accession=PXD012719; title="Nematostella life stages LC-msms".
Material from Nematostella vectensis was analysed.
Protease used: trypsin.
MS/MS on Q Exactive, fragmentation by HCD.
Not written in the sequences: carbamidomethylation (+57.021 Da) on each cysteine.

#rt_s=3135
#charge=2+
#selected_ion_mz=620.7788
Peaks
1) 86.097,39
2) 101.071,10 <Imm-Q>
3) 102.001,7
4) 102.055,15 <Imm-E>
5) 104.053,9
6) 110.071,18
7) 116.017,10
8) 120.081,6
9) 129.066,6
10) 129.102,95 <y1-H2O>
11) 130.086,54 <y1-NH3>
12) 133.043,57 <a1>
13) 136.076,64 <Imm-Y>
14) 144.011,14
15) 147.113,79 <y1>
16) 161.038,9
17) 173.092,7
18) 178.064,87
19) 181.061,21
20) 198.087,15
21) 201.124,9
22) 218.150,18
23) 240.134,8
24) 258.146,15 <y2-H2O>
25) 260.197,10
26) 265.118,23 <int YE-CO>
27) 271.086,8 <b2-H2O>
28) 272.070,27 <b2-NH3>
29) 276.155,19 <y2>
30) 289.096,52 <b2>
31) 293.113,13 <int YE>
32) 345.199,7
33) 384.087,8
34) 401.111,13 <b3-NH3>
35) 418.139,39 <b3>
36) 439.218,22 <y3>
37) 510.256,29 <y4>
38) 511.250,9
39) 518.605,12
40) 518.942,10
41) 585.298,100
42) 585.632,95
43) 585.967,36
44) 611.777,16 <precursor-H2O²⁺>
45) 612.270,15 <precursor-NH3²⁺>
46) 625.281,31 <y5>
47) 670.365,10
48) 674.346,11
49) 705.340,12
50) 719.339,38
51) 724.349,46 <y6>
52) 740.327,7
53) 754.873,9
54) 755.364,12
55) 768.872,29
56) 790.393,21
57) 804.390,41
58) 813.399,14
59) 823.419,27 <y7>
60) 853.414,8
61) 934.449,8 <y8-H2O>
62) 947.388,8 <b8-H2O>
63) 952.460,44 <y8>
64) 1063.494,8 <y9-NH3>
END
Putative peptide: CQEVVDAYEK
Assignment confidence: 99%
Lower-ranked matches: n/a
Modifications: only the fixed ones; Elemental formula: C52H81N13O20S; Mass error: -0.9 ppm; Explained intensity: 52%; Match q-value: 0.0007; Organism: Nematostella vectensis; Neutral mass: 1239.543 Da; Specificity: one end was not made by the enzyme